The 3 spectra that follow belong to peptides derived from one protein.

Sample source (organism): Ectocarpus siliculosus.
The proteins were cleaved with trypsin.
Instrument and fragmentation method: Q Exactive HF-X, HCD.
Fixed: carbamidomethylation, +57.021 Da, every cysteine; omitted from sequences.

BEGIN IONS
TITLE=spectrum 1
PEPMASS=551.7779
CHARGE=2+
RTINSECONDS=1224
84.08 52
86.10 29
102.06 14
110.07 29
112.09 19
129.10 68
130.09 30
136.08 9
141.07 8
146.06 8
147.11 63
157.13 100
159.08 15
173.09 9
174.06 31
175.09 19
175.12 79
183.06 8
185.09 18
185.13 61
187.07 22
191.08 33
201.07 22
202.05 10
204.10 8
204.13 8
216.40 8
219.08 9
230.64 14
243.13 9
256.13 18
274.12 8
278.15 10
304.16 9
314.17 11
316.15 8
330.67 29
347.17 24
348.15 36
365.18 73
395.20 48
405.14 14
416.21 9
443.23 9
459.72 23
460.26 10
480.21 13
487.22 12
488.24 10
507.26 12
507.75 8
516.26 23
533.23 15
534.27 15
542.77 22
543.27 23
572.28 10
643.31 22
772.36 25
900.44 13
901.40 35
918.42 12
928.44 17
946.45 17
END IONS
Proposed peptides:
#1 ALEEAERER: 0.99
Annotated peaks:
  86.10 imm. L/I
  102.06 imm. E
  112.09 imm. R-NH3
  157.13 a2
  175.12 y1
  185.13 b2
  243.13 LE internal
  304.16 y2
  314.17 b3
  330.67 y5++
  395.20 y6++
  459.72 y7++
  460.26 y3
  507.26 y8-H2O++
  516.26 y8++
  542.77 precursor-H2O++
  543.27 precursor-NH3++
  572.28 y4-NH3
  643.31 y5-NH3
  772.36 y6-NH3
  900.44 a8
  901.40 y7-NH3
  918.42 y7
  928.44 b8

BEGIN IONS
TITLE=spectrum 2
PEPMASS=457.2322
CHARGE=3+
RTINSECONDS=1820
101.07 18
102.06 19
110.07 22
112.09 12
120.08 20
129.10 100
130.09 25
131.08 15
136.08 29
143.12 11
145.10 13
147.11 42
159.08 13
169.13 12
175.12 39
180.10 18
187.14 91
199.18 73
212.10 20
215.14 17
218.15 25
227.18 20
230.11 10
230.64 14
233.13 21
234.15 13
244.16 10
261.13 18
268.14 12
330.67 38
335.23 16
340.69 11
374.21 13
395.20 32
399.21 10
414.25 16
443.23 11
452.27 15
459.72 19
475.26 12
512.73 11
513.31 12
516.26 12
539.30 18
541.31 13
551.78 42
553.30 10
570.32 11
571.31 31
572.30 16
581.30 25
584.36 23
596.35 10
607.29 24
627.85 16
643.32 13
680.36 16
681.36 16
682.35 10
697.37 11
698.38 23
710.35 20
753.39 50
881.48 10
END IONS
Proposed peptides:
#1 [Gln->pyro-Glu]-QRALEEAERER: 0.99
Annotated peaks:
  101.07 imm. Q
  102.06 imm. E
  112.09 imm. R-NH3
  175.12 y1
  230.64 y3++
  268.14 b2
  330.67 y5++
  395.20 y6++
  443.23 y3-NH3
  452.27 b4
  459.72 y7++
  516.26 y8++
  551.78 y9++
  581.30 b5
  643.32 y5-NH3
  682.35 a6
  710.35 b6
Likely also present: LLM[Oxidation]IKPDHSVAK, 3+, precursor 456.60. Ions: y1 147.11, y2 218.15, b2 227.18, b3 374.21, y5 541.31, y7 753.39, y8 881.48

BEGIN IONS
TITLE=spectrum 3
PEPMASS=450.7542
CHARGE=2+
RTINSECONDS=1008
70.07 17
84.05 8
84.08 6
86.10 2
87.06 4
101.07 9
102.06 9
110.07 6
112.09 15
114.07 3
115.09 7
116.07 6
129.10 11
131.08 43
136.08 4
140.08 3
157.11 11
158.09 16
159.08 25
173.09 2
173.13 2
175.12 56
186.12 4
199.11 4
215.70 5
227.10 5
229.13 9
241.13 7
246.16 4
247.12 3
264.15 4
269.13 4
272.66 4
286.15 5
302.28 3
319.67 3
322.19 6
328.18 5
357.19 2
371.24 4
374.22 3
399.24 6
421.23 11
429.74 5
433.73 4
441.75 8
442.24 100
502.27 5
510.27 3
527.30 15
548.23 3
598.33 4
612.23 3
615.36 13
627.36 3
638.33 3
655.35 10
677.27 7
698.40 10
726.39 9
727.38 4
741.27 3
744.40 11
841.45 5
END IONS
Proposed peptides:
#1 RELQQAR: 0.99
Annotated peaks:
  84.05 imm. E-H2O
  86.10 imm. L/I
  101.07 imm. Q
  102.06 imm. E
  112.09 imm. R-NH3
  157.11 y1-H2O
  158.09 y1-NH3
  175.12 y1
  229.13 y2-NH3
  246.16 y2
  264.15 b4++
  269.13 b2-NH3
  286.15 b2
  319.67 b5-NH3++
  328.18 b5++
  357.19 y3-NH3
  371.24 a3
  374.22 y3
  399.24 b3
  441.75 precursor-H2O++
  442.24 precursor-NH3++
  502.27 y4
  510.27 b4-NH3
  527.30 b4
  598.33 y5-NH3
  615.36 y5
  627.36 a5
  638.33 b5-NH3
  655.35 b5
  698.40 a6
  726.39 b6
  744.40 y6

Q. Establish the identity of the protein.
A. Uncharacterized protein (Esi_0220_0024, D8LIM9).

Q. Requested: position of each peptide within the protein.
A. RELQQAR (143-149), QRALEEAERER (211-221), ALEEAERER (213-221).

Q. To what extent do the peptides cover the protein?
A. The peptides cover 18 of the 241 residues, i.e. 7%.